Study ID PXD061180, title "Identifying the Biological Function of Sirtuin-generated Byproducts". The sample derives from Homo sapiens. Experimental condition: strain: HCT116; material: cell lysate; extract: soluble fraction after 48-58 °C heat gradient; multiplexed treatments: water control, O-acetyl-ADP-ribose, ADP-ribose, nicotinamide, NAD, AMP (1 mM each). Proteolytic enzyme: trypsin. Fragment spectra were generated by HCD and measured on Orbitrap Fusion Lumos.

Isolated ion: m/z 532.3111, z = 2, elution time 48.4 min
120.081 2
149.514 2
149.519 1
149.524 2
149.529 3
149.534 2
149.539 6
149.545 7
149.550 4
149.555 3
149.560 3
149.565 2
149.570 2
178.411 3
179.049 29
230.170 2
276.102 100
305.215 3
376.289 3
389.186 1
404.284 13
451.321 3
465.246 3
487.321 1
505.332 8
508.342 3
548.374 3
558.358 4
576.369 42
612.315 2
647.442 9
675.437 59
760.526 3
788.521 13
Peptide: (tmtpro)-VTAVIPC(cam)
Confidence in the match: 0.99
PTMs: a TMTpro tag on the N-terminus and carbamidomethylation on C7
Molecular formula: C41[13C]7H83N9[15N]2O13S
Monoisotopic mass: 1062.6068 Da
Precursor mass error: +0.8 ppm
Backbone bonds with an ion: 6 of 6
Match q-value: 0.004
Precursor neutral mass: 1062.608 Da
Cleavage: one end was not made by the enzyme
Marked peaks:
276.102 y2
675.437 b4
576.369 b3
179.049 y1
788.521 b5
404.284 b1
647.442 a4
505.332 b2
558.358 b3-H2O
548.374 a3
376.289 a1
305.215 cleaved tag
760.526 a5
389.186 y3
487.321 b2-H2O